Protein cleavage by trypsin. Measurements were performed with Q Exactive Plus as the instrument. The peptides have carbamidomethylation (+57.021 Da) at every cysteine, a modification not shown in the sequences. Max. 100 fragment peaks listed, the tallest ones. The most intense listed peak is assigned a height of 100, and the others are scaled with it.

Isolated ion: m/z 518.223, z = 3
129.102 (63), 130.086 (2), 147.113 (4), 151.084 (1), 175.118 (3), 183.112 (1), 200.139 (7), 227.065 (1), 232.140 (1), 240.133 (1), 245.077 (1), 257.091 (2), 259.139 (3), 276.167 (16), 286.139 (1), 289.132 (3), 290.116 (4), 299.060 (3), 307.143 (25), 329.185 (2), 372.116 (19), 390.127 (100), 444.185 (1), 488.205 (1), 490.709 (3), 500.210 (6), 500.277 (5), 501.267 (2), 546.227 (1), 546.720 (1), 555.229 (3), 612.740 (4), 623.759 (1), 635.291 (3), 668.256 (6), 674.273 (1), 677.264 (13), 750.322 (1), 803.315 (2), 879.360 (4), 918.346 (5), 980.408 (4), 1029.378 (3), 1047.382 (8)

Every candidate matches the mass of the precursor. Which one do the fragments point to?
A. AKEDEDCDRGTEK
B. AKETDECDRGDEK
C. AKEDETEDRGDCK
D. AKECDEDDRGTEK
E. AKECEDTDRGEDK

C, peptide AKEDETEDRGDCK.

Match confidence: 99%
Interpreted peaks: 147.11 is y1 | 307.14 is y2 | 635.29 is y5 | 750.32 is y6 | 879.36 is y7 | 980.41 is y8 | 490.71 is y8²⁺ | 555.23 is y9²⁺ | 612.74 is y10²⁺ | 677.26 is y11²⁺ | 200.14 is b2 | 329.19 is b3 | 623.76 is b11²⁺ | 129.10 is y1-H2O | 130.09 is y1-NH3 | 289.13 is y2-H2O | 290.12 is y2-NH3 | 546.23 is y9-H2O²⁺ | 546.72 is y9-NH3²⁺ | 668.26 is y11-H2O²⁺ | 183.11 is b2-NH3 | 444.19 is internal DRGD